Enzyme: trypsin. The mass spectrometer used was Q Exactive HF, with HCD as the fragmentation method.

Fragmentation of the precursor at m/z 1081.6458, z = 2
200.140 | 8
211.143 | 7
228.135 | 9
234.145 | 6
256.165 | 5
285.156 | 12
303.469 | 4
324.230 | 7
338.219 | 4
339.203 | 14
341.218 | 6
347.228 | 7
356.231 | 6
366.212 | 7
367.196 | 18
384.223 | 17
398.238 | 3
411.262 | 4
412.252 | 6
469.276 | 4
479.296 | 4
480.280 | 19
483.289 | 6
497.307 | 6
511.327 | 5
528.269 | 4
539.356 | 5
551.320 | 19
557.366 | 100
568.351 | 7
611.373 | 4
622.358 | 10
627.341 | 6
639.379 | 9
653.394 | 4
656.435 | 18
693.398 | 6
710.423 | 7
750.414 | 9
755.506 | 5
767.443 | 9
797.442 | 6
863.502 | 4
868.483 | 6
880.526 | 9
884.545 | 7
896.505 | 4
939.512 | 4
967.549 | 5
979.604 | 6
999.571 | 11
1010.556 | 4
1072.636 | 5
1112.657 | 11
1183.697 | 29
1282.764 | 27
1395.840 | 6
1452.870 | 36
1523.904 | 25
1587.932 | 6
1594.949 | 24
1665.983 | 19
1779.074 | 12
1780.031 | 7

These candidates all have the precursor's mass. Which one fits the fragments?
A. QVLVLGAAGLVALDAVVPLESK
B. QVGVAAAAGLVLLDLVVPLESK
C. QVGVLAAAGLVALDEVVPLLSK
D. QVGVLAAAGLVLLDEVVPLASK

Choice C, QVGVLAAAGLVALDEVVPLLSK. Count the b and y ions that match: 3 for A, 8 for B, 26 for C and 19 for D.

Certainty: 99%
Assigned peaks: y5 at 557.366; y14 at 1452.870; y11 at 1183.697; y12 at 1282.764; y15 at 1523.904; y16 at 1594.949; b5-NH3 at 480.280; y17 at 1665.983; b6-NH3 at 551.320; b4-NH3 at 367.196; y6 at 656.435; b4 at 384.223; y18 at 1779.074; b3 at 285.156; y10 at 1112.657; y9 at 999.571; b7-NH3 at 622.358; b2 at 228.135; b9-NH3 at 750.414; b7 at 639.379; b10 at 880.526; b9 at 767.443; a2 at 200.140; b8 at 710.423; PLL internal at 324.230; y3 at 347.228; y8 at 884.545; PL internal at 211.143; b4-H2O at 366.212; b6 at 568.351; b5 at 497.307; y13 at 1395.840; b8-NH3 at 693.398; y2 at 234.145; b11 at 979.604; b17-H2O at 1587.932; a4 at 356.231; GVLA internal at 341.218; prec-H2O^2 at 1072.636; VGV internal at 256.165; y7 at 755.506; y5-H2O at 539.356; b10-NH3 at 863.502; PLLS internal at 411.262; b5-H2O at 479.296